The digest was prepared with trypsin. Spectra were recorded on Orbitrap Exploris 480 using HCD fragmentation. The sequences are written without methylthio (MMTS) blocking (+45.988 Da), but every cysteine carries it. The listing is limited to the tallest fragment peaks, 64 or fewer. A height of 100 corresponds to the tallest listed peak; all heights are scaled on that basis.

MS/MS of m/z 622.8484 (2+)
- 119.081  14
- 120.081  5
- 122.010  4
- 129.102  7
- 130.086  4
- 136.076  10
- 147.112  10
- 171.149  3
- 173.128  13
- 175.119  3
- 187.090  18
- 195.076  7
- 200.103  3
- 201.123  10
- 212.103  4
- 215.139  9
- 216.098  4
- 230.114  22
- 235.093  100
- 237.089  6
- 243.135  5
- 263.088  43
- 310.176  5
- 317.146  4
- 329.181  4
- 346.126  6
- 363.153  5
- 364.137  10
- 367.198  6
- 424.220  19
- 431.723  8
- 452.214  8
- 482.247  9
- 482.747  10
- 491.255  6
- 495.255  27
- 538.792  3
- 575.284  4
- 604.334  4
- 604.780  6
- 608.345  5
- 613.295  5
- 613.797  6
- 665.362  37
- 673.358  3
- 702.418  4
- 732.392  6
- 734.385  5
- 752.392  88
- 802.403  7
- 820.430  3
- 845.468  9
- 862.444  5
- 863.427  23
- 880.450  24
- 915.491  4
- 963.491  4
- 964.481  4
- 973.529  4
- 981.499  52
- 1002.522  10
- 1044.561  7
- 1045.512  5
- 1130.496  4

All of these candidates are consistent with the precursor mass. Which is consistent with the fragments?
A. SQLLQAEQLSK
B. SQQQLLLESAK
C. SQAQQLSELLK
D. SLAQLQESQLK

The answer is D, SLAQLQESQLK.

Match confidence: almost certain
Labelled peaks: 129.102 -> y1-H2O, 130.086 -> y1-NH3, 147.112 -> y1, 173.128 -> a2, 201.123 -> b2, 604.334 -> y5, 732.392 -> y6, 752.392 -> b7-H2O, 845.468 -> y7, 973.529 -> y8, 1044.561 -> y9